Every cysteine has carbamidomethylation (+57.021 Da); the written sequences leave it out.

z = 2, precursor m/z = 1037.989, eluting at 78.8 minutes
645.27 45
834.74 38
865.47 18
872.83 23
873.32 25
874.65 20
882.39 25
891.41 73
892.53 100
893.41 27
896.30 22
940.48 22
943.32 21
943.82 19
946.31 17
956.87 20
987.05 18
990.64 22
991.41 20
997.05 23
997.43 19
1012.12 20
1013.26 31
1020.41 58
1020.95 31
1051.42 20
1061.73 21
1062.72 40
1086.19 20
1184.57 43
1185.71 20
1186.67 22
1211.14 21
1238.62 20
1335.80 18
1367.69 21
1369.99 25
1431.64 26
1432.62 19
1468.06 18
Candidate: GQNINDDDAAAVGTTMQVVR
Conf.: 90%
Mods: none | Elemental formula: C83H139N27O33S | Theoretical neutral mass: 2073.9749 Da | Explained intensity: 25% | Bonds covered: 5 of 19 | Source protein: Protein kinase domain-containing protein (AB1Y20_014837, A0AB34JYM4) | Taxon: Prymnesium parvum | Precursor neutral mass: 2073.963 Da | Residues the ladder does not order: G1-A9, T14-R20
Ions assigned:
834.74: y7
891.41: y8
943.32: b9
990.64: y9
997.43: b10-17
1061.73: y10
1184.57: b12
1185.71: b12 isotope
1186.67: y12-17

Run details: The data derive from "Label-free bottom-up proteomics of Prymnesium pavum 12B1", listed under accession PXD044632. The sample was prepared from Prymnesium parvum. Sample details: strain: 12B1; material: lyophilized cell pellet; extract: tryptic peptides (urea/SDS lysate). Enzyme: trypsin. Acquired on Orbitrap Fusion with CID. Low-resolution MS/MS; allow 0.5 m/z on fragment masses.